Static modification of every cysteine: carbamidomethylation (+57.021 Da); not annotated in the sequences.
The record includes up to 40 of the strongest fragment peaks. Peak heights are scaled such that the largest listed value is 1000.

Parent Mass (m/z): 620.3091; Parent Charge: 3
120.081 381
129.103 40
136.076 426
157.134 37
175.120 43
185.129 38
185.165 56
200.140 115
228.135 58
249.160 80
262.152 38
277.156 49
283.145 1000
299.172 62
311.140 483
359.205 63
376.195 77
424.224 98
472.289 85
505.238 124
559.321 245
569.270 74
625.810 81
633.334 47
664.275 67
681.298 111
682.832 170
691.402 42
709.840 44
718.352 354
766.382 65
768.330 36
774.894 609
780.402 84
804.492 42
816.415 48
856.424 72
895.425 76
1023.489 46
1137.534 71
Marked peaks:
y(1) 175.120
y(2) 262.152
y(3) 376.195
y(4) 505.238
y(5) 633.334
y(6) 780.402
y(7) 895.425
y(8) 1023.489
y(9) 1137.534
y(9)(2+) 569.270
y(10)(2+) 625.810
y(11)(2+) 682.832
y(12)(2+) 718.352
y(13)(2+) 774.894
y(14)(2+) 856.424
b(2) 311.140
b(3) 424.224
y(12)-NH3(2+) 709.840
y(13)-NH3(2+) 766.382
a(2) 283.145
internal LA-CO 157.134
internal LA 185.129
internal NL-CO 200.140
internal NL 228.135
internal YL-CO 249.160
internal YL 277.156
internal LAN 299.172
F immonium 120.081
Y immonium 136.076
Top candidate: FYLANLNQDFKENSR (confidence 99%)
Chemical formula: C83H123N23O26 | Mass error: +2.4 ppm | Share of listed intensity explained: 85% | Protein's organism: Homo sapiens | Order not fixed by the main ion series: none

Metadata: Sample: Homo sapiens. The spectra were recorded with HCD fragmentation.